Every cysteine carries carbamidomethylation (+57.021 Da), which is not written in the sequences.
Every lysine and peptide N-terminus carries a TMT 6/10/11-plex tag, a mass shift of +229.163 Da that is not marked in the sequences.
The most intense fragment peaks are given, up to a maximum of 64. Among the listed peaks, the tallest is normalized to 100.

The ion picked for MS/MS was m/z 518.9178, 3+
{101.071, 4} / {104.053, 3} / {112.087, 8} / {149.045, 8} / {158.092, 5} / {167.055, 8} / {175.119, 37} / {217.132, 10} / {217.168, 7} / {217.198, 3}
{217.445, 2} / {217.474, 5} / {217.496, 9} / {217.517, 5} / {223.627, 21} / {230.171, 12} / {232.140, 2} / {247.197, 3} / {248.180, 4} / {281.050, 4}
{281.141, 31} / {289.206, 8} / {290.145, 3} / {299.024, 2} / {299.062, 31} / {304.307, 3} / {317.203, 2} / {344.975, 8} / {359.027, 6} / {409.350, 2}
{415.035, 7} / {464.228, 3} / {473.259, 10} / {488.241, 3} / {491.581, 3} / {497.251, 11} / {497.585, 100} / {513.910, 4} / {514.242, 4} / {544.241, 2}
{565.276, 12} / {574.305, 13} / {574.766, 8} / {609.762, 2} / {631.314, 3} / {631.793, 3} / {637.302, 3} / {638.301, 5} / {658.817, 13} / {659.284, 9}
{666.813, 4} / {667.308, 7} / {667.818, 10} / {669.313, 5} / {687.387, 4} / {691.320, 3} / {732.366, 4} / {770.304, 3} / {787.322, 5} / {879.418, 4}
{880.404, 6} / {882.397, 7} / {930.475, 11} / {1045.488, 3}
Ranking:
1. SM[Oxidation]SSLQDDRDR (99%)
Mods: oxidation on M2 | Molecular formula: C57[13C]4H104N19[15N]O25S | Monoisotopic mass: 1553.7307 Da | Precursor mass error: +0.6 ppm | Intensity explained: 48% | Backbone bonds with an ion: 6 of 10 | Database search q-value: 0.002 | Species: Rattus norvegicus
Annotation: 175.119 = y1+; 290.145 = y2+; 223.627 = y3++; 281.141 = y4++; 317.203 = b1+; 638.301 = b4+; 158.092 = y1-NH3+; 574.305 = b4-CH4SO+; 687.387 = b5-CH4SO+; 930.475 = b7-CH4SO+; 289.206 = a1+; 497.585 = precursor-CH4SO+++; 101.071 = immonium Q; 104.053 = immonium M; 112.087 = immonium R-NH3; 230.171 = cleaved tag

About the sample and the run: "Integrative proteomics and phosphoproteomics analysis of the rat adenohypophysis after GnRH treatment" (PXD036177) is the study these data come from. The sample was sourced from Rattus norvegicus. Conditions of this sample: material: adenohypophysis; multiplexed conditions: negative control and GnRH (gonadorelin) treated. The protease used was trypsin. Fragmentation: HCD; instrument: Q Exactive HF.